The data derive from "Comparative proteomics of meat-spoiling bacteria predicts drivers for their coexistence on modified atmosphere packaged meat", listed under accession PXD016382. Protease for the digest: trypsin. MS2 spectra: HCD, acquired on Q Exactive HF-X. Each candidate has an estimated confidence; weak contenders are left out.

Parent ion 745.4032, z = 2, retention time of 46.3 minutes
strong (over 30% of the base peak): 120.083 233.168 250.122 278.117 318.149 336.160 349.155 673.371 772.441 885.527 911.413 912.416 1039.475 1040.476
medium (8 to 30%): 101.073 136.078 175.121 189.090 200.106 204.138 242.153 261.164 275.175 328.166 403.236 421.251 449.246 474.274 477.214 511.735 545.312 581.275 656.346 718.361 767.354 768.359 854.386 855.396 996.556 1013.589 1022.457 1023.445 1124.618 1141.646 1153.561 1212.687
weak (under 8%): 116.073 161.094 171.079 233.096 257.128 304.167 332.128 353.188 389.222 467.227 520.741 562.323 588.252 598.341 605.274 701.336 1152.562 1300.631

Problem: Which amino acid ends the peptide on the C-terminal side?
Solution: Residue: lysine (K).

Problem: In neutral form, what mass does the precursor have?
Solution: 1488.792 Da; that is (m/z − 1.00728) times 2.

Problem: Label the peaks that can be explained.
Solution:
204.138: y2 +GK
275.175: y3 +A
403.236: y4 +Q
474.274: y5 +A
545.312: y6 +A
673.371: y7 +Q
772.441: y8 +V
885.527: y9 +L
1013.589: y10 +Q
1141.646: y11 +Q
1212.687: y12 +A
278.117: b2 +NY
349.155: b3 +A
477.214: b4 +Q
605.274: b5 +Q
718.361: b6 +L
656.346: y7-NH3
996.556: y10-NH3
1124.618: y11-NH3
332.128: b3-NH3
588.252: b5-NH3
701.336: b6-NH3
250.122: a2
257.128: internal QAG
328.166: internal AQQ
101.073: imm Q
136.078: imm Y

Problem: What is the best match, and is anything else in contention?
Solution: {"NYAQQLVQAAQAGK": 0.99}
Likely co-fragmented peptide: STFIQGSWNYER [z=2] - y1 175.121, b2 189.090, y2 304.167, b3 336.160, b4 449.246, y4 581.275, y5 767.354, y6 854.386, y7 911.413, y8 1039.475, y9 1152.562